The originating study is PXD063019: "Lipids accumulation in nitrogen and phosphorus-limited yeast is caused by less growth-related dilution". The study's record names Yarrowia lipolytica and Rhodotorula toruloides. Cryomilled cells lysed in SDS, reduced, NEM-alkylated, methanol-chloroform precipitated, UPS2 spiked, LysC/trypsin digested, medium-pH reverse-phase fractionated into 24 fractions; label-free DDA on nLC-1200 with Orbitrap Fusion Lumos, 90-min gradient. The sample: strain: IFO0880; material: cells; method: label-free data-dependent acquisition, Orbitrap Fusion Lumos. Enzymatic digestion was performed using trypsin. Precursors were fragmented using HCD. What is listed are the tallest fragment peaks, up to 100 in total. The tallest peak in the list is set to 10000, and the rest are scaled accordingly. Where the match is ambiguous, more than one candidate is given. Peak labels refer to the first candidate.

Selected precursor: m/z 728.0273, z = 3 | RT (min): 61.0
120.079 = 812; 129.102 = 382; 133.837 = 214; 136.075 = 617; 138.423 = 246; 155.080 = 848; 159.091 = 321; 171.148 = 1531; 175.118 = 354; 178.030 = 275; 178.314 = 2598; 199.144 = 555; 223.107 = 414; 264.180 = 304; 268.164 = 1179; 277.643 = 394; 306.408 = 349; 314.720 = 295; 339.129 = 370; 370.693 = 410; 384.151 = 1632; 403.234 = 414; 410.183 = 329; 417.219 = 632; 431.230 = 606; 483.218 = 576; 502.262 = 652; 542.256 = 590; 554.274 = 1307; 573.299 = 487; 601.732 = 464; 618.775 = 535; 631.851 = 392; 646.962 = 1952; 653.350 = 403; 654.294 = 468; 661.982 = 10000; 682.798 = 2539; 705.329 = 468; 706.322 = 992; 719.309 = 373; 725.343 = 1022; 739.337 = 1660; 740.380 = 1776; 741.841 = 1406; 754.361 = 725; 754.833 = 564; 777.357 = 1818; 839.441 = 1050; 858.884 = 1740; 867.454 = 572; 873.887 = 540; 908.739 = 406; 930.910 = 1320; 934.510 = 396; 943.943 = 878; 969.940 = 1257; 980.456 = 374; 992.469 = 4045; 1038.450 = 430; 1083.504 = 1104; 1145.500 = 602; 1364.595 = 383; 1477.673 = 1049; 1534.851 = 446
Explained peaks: -
Suggested sequence: not identified
Observed mass: 2181.060 Da